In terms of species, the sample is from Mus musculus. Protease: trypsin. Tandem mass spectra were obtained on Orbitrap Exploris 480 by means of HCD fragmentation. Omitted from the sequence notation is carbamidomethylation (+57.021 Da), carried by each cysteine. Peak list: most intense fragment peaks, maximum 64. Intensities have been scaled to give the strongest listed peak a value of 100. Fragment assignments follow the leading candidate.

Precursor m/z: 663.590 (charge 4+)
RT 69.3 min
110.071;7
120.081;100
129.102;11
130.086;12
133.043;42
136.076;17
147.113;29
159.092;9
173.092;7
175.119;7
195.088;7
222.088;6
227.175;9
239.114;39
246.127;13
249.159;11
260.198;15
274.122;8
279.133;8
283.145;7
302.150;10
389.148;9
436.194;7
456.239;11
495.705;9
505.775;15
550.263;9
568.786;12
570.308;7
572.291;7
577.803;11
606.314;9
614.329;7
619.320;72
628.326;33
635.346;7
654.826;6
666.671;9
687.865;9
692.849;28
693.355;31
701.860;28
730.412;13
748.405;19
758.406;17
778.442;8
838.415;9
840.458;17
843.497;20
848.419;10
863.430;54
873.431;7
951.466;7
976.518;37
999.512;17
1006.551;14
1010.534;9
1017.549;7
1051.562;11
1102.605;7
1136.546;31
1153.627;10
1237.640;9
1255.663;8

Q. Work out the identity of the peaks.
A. imm(H) (110.071); imm(F) (120.081); y1-H2O (129.102); y1-NH3 (130.086); imm(C(cam)) (133.043); y1 (147.113); b2 (239.114); LC-CO internal (246.127); y2 (260.198); LC internal (274.122); CLD internal (389.148); b8^2 (456.239); b9^2 (505.775); b5 (572.291); b11^2 (577.803); b12-H2O^2 (619.320); b12^2 (628.326); b13-H2O^2 (692.849); b13-H2O^2 isotope (693.355); b13^2 (701.860); y6 (748.405); b14^2 (758.406); b15^2 (838.415); y7 (863.430); y8 (976.518); b9 (1010.534); y9 (1136.546); b12-H2O (1237.640)

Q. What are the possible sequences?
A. THPVHPELVSGTFLCLDCQTVIK
Estimated probability: 99%

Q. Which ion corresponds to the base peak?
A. The signal at m/z 120.081 is annotated imm(F): the immonium ion of phenylalanine.

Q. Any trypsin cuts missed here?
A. None present.

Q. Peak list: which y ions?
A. y1, y2, y6, y7, y8 and y9.

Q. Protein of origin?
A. DNA replication licensing factor MCM6 (Mcm6, P97311), residues 144 to 166.